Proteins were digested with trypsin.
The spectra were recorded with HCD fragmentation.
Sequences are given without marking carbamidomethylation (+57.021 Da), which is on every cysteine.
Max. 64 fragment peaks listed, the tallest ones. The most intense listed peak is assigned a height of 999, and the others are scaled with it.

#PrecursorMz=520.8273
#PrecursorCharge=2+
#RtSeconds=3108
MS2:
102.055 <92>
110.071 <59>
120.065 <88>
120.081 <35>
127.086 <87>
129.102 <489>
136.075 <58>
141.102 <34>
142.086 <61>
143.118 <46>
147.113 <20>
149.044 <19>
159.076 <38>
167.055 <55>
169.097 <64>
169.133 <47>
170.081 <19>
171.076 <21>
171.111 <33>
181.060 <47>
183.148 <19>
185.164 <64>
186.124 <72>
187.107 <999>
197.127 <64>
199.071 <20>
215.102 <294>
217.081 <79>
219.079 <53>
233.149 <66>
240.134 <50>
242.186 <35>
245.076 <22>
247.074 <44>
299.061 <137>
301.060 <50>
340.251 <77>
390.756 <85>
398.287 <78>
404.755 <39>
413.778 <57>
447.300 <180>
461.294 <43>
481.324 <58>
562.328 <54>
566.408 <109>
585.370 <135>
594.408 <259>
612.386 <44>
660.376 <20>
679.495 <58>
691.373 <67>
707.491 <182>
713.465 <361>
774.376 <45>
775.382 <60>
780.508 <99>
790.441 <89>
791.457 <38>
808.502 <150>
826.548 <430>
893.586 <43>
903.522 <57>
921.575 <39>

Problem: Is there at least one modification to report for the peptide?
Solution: No, there is none to report.

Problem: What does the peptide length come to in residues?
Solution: 9 residues.

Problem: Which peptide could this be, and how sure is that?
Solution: DVLKRPVIT, confident, 99%

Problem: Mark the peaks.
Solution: {"187.107": "a2", "826.548": "y7", "713.465": "y6", "215.102": "b2", "808.502": "b7", "585.370": "y5", "780.508": "a7", "102.055": "y1-H2O", "120.065": "y1", "398.287": "LKR internal", "233.149": "y2", "197.127": "PV internal", "481.324": "KRPV internal", "413.778": "y7++", "169.133": "PV-CO internal", "612.386": "b5", "461.294": "b8++", "404.755": "b7++", "242.186": "LK internal"}